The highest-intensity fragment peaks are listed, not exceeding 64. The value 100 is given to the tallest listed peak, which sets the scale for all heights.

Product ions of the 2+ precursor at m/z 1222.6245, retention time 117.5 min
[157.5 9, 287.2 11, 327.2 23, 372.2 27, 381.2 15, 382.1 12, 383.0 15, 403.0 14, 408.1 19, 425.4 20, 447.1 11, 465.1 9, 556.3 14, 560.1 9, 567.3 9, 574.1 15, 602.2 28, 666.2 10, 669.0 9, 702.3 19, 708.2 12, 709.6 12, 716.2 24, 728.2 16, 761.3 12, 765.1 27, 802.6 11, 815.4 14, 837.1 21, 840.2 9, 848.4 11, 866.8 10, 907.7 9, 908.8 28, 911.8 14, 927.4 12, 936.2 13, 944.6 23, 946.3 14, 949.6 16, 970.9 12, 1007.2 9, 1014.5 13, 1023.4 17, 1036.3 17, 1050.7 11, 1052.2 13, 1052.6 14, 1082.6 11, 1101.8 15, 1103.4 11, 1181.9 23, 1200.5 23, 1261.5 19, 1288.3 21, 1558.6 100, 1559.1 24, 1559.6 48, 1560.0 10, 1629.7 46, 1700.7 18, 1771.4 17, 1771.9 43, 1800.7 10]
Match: ISTGATAAAAAPAEAQTTVENFVPR - highly likely, 90%
Mass error: +0.1 ppm; Explained intensity: 28%; Cleavages seen: 7 of 24; From protein: Outer membrane protein assembly factor BamE (bamE, Q0K704); Residues: 150-174; Protein's organism: Cupriavidus necator; Measured neutral mass: 2443.234 Da; Residues the ladder does not order: I1-A7, P12-E14, A15-V19, E20-R25
Interpreted peaks:
ion	m/z
a(7)	574.1
b(7)	602.2
a(9)	716.2
y(6)	761.3
b(10)	815.4
y(11)	1261.5
y(14)	1558.6
y(15)	1629.7
y(16)	1700.7
y(17)	1771.9

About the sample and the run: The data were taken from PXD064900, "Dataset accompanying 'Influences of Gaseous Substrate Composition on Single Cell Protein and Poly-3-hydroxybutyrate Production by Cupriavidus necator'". The sample was taken from Cupriavidus necator H16. Sample details: strain: H16 (ATCC 17699); material: cell pellet; medium: defined minimal medium DSM 55 modified. Enzyme used for proteolysis: trypsin. Data acquired on Orbitrap Fusion Lumos. The fragment scans are low resolution (about ±0.5 m/z).